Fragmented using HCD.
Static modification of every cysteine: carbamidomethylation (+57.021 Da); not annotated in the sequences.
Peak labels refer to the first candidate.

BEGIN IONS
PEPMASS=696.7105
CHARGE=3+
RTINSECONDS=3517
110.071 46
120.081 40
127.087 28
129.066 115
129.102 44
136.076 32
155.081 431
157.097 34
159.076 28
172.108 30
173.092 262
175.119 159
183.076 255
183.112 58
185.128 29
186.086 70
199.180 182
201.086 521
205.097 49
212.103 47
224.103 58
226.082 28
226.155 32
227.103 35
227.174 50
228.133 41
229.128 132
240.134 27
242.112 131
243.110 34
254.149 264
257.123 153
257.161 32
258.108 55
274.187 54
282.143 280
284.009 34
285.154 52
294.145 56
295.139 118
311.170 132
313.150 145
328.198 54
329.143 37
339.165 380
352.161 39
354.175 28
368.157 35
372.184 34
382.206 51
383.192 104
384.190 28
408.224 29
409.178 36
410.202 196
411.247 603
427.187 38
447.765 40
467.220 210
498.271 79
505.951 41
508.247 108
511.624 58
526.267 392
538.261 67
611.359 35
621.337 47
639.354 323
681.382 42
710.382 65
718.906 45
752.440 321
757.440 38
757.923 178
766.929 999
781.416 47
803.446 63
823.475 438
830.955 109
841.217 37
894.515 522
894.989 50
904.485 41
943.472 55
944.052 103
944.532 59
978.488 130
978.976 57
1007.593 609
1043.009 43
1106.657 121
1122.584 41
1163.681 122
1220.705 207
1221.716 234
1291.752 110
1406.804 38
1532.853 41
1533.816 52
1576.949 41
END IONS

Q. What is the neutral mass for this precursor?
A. 2087.110 Da, the result of (m/z minus 1.00728) times 3.

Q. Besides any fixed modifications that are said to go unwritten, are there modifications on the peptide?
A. No modifications to list.

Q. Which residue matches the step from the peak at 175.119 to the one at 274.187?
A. A difference of 99.068 is observed; it matches valine (V), residue mass 99.068.

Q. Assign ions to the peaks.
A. immonium H = 110.071, PG-CO internal = 127.087, GA internal = 129.066, VG-CO internal = 129.102, PG internal = 155.081, VG internal = 157.097, SA internal = 159.076, a2 = 173.092, y1 = 175.119, b2-H2O = 183.076, LA internal = 185.128, GAG internal = 186.086, LL-CO internal = 199.180, b2 = 201.086, PGS-H2O internal = 224.103, LL internal = 227.174, AVG internal = 228.133, PGS internal = 242.112, GAGA internal = 257.123, y2-NH3 = 257.161, y2 = 274.187, b3-H2O = 282.143, VGAG internal = 285.154, APGS internal = 313.150, b4-H2O = 339.165, DHV internal = 352.161, b5-H2O = 410.202, y3 = 411.247, y8++ = 447.765, b6-H2O = 467.220, y4 = 526.267, b7-H2O = 538.261, y5-H2O = 621.337, y5 = 639.354, y14-NH3++ = 681.382, y6 = 752.440, y16-H2O++ = 757.923, y16++ = 766.929, y7 = 823.475, y18++ = 830.955, y8 = 894.515, y20++ = 894.989, y21++ = 944.532, y9 = 1007.593, y10 = 1106.657, y11 = 1163.681, y12 = 1220.705, y12 13C = 1221.716, y13 = 1291.752, y16 = 1532.853

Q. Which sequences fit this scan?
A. EAVGAGAPGSAGGVLAALLDHVR (99%)

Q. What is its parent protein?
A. Zinc transporter ZIP4 (SLC39A4, Q6P5W5), residues 169 to 191.

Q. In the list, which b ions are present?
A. b2.

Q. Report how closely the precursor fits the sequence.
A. With a calculated m/z of 696.7114, the error comes to -1.3 ppm.

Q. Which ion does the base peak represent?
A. The peak at m/z 766.929 belongs to y16++, i.e. the last 16 residues (PGSAGGVLAALLDHVR), charge 2+.